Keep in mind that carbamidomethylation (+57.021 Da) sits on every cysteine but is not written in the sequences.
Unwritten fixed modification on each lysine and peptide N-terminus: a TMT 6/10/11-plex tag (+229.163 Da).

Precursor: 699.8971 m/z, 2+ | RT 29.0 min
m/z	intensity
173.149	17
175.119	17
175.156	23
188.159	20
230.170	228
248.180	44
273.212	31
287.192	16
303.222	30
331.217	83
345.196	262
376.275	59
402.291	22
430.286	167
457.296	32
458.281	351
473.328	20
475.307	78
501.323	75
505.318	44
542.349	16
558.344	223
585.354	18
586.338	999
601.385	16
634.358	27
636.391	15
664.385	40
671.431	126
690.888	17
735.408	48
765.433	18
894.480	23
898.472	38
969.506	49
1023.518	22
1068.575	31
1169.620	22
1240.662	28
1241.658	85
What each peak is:
376.275	y1 +K
505.318	y2 +Q(deam)
634.358	y3 +E
735.408	y4 +T
898.472	y5 +Y
969.506	y6 +A
1068.575	y7 +V
331.217	b1 +T
430.286	b2 +V
501.323	b3 +A
664.385	b4 +Y
765.433	b5 +T
894.480	b6 +E
1023.518	b7 +Q(deam)
303.222	a1
402.291	a2
473.328	a3
636.391	a4
690.888	prec-H2O²⁺
230.170	cleaved tag
Putative IDs:
1) TVAYTEQ(deam)K 0.99
Bonds covered: 7 of 7 | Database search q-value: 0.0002 | Species: Homo sapiens

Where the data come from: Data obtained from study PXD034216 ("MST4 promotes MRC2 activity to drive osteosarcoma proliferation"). The origin of the sample is Homo sapiens. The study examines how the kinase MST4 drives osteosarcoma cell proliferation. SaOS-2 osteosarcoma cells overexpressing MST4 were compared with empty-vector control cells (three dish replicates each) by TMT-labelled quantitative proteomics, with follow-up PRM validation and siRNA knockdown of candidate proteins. Recorded for this sample: strain: SaOS-2; material: osteosarcoma cells; tmt mix: MST4 overexpression and empty vector control, three replicates each. enzyme=trypsin. Instrument: Orbitrap Fusion; fragmentation: HCD.